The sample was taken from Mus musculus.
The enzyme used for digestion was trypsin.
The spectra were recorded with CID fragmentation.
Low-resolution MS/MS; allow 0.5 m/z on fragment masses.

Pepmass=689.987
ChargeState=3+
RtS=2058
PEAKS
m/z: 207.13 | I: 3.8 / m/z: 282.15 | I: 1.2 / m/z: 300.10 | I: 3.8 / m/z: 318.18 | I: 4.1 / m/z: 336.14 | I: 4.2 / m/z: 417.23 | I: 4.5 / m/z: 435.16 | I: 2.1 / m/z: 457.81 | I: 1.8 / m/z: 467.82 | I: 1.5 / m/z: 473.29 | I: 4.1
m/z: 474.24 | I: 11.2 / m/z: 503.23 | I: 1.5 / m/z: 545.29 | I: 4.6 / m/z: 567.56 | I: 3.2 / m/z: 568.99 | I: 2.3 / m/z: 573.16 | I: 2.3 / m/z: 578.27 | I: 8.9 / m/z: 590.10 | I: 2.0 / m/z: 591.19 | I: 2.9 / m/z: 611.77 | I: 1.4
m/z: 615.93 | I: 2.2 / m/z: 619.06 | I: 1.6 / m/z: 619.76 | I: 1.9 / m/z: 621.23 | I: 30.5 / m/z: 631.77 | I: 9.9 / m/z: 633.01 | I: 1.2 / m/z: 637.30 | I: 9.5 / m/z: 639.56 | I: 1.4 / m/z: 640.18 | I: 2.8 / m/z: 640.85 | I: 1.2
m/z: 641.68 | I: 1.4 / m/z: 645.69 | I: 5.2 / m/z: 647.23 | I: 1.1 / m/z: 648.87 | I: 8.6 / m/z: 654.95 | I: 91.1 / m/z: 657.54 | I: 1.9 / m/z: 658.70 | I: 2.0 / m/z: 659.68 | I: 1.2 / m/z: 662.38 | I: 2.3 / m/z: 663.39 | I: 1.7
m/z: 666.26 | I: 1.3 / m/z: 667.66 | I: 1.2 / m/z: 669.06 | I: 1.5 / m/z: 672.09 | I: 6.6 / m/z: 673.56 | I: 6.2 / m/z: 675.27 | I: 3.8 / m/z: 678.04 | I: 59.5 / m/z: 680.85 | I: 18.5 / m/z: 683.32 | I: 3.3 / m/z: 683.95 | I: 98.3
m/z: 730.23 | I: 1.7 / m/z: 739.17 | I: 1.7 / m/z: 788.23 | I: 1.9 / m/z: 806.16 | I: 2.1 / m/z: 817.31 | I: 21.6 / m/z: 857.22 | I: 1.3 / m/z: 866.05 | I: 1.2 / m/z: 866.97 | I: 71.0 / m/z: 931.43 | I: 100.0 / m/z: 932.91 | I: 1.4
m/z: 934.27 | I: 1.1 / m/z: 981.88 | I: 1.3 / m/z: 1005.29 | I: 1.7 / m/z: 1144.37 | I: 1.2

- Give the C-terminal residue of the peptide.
  Residue: serine (S).

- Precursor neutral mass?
  The value is 2066.939 Da, the product of (m/z − 1.00728) and 3.

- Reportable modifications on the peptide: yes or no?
  Yes. Present: a TMT 6/10/11-plex tag on the N-terminus and carbamidomethylation on C7.

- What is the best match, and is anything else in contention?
  [TMT6plex]-GEEATGC[Carbamidomethyl]AQESQRVETS
Posterior probability: 99%

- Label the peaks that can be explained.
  {"y(2)": 207.13, "y(3)": 336.14, "y(4)": 435.16, "y(5)": 591.19, "b(3)": 545.29, "b(10)²⁺": 631.77, "b(11)²⁺": 675.27, "b(13)²⁺": 817.31, "b(14)²⁺": 866.97, "b(15)²⁺": 931.43, "y(3)-H2O": 318.18, "y(4)-H2O": 417.23, "y(5)-H2O": 573.16, "precursor-H2O³⁺": 683.95}

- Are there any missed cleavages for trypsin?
  The chain stayed uncut after R13, which makes 1.

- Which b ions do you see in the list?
  b3, b10, b11, b13, b14 and b15.

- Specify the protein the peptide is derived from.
  CaM kinase-like vesicle-associated protein (Camkv, Q3UHL1), residues 496 to 512.

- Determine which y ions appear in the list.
  y2, y3, y4 and y5.